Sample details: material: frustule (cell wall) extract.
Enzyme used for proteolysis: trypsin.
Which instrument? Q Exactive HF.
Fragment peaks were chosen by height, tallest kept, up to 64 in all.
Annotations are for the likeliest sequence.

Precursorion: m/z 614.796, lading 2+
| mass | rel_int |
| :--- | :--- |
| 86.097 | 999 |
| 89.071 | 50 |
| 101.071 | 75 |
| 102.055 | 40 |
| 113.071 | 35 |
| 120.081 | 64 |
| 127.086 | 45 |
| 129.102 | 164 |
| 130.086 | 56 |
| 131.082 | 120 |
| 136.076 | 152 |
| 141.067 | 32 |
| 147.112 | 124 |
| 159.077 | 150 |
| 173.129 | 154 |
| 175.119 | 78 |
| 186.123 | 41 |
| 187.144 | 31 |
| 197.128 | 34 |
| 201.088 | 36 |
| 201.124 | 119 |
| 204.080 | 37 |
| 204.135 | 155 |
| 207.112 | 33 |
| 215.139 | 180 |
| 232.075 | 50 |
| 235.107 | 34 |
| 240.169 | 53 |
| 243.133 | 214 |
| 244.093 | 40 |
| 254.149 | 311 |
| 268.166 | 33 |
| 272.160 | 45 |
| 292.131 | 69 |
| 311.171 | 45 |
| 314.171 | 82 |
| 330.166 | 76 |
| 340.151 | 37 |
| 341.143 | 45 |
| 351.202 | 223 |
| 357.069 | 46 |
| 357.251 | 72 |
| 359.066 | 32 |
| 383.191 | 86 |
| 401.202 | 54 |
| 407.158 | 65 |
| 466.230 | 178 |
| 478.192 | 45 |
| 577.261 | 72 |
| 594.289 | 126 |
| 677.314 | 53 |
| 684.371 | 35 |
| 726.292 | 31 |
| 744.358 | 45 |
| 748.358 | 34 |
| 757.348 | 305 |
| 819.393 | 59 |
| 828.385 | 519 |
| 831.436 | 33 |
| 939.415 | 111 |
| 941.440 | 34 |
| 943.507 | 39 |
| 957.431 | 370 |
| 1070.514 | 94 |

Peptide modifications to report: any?
None to report.

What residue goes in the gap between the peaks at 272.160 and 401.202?
Subtraction gives 129.042, which matches the residue mass of glutamate (E) (129.043).

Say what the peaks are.
147.112 y1; 204.135 y2; 351.202 y3; 466.230 y4; 594.289 y5; 757.348 y6; 828.385 y7; 957.431 y8; 1070.514 y9; 159.077 b2; 272.160 b3; 401.202 b4; 129.102 y1-H2O; 130.086 y1-NH3; 186.123 y2-H2O; 577.261 y5-NH3; 939.415 y8-H2O; 141.067 b2-H2O; 254.149 b3-H2O; 383.191 b4-H2O; 131.082 a2; 173.129 internal-SL-CO; 201.088 internal-EA; 201.124 internal-SL; 207.112 internal-AY-CO; 215.139 internal-LE-CO; 235.107 internal-AY; 243.133 internal-LE; 244.093 internal-QD; 292.131 internal-YQ; 314.171 internal-LEA; 330.166 internal-SLE; 407.158 internal-YQD; 478.192 internal-AYQD; 86.097 L/I immonium; 101.071 Q immonium; 102.055 E immonium; 120.081 F immonium; 136.076 Y immonium

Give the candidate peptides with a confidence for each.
{"ASLEAYQDFGK": "99%"}

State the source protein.
Glutamine synthetase type III N-terminal domain-containing protein (CAUS1442_LOCUS2303, A0A7R9WPK4), residues 27 to 37.